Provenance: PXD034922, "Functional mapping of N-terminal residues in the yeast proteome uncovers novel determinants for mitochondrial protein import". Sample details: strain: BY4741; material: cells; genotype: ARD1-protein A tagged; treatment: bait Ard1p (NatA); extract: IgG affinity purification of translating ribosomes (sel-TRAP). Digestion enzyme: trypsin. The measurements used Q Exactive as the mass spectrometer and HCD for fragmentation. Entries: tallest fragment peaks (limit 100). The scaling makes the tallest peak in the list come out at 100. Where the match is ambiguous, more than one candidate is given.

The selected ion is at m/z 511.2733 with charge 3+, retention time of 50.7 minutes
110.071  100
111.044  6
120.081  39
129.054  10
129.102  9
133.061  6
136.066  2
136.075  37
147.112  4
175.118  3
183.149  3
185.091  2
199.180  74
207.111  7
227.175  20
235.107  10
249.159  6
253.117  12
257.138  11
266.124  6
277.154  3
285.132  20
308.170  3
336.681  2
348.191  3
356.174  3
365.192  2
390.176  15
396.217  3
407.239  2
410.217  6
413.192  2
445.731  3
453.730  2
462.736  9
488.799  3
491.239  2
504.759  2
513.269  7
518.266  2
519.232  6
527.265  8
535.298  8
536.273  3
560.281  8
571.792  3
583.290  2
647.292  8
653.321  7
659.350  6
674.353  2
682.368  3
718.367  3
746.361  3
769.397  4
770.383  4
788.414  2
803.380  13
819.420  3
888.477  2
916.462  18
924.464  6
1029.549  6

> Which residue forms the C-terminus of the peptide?
S = serine.

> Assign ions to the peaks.
y2 +FS: 253.12
y3 +H: 390.18
y5 +GI: 560.28
y6 +V: 659.35
y8 +HQ: 924.46
y8²⁺: 462.74
y9²⁺ +F: 536.27
y10²⁺ +A: 571.79
y11²⁺ +Y: 653.32
b2 +LL: 227.18
b9: 1029.55
y2-H2O: 235.11
y7-H2O: 769.40
y7-NH3: 770.38
y8-H2O²⁺: 453.73
y9-H2O²⁺: 527.27
a2: 199.18
internal LY-CO: 249.16
internal FH-CO: 257.14
internal HQ: 266.12
internal LY: 277.15
internal FH: 285.13
internal GIH: 308.17
internal LYA: 348.19
internal AFH: 356.17
internal HQV: 365.19
internal VGIH: 407.24
internal FHQ: 413.19
internal YAFH: 519.23
H immonium: 110.07
F immonium: 120.08
Y immonium: 136.08

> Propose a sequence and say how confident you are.
LLYAFHQVGIHFS [almost certain, 99%]

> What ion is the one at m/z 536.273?
m/z 536.273 is y9²⁺: the last 9 residues (FHQVGIHFS), charge 2+.